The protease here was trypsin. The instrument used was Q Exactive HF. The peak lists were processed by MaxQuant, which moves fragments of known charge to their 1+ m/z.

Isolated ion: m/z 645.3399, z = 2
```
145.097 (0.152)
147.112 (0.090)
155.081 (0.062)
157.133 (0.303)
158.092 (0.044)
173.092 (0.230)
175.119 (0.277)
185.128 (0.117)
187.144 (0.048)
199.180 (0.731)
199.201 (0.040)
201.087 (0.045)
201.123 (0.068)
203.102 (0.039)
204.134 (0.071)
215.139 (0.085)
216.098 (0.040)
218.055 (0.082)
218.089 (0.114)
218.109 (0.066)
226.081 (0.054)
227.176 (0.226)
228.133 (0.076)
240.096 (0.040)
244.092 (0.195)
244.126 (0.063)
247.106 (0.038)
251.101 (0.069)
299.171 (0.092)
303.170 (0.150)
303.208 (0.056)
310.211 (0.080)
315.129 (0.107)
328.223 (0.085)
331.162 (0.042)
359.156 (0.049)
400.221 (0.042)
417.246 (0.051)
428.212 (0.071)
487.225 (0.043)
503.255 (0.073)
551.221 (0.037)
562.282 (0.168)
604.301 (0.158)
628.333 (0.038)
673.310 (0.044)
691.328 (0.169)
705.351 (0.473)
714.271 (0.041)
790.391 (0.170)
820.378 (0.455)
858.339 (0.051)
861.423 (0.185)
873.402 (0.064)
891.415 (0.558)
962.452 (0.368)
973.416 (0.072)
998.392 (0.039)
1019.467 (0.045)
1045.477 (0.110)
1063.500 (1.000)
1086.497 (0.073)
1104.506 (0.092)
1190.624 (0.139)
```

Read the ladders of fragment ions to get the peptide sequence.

The 2+ precursor at m/z 645.3399 corresponds to a neutral mass of 1288.665 Da.

y ladder, starting at 19.018 for water plus a proton, read from the C-terminus:
y1 175.119: +156.101 = R
y 503.255: +328.136 = an unassigned stretch
y 604.301: +101.046 = T
y 705.351: +101.050 = T
y 820.378: +115.027 = D
y 891.415: +71.037 = A
y 962.452: +71.037 = A
y 1063.500: +101.048 = T
Gap from the last y ion to MH+: 226.17 = tentatively L/I + L/I

The b ions, taken from the N-terminus, build up from a proton (1.007):
b2 227.176: +226.169 = tentatively L/I + L/I
b3 328.223: +101.047 = T

Result: [226.169]TAADTT[328.136]R, incomplete where a mass is shown.

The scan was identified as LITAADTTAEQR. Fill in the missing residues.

Gap 226.169 -> LI (226.168)
Gap 328.136 -> AEQ (328.138)
Its calculated mass is 1288.662 Da, and the precursor gives 1288.665.

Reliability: very high
Fragment ions: 145.097: int TA-CO | 155.081: int TA-H2O | 158.092: y1-NH3 | 173.092: int TA | 175.119: y1 | 187.144: int IT-CO | 199.180: a2 | 201.087: int AE | 203.102: int TT | 215.139: int IT | 227.176: b2 | 244.126: int TAA | 310.211: b3-H2O | 328.223: b3 | 359.156: int TAAD | 503.255: y4 | 604.301: y5 | 705.351: y6 | 820.378: y7 | 873.402: y8-H2O | 891.415: y8 | 962.452: y9 | 1063.500: y10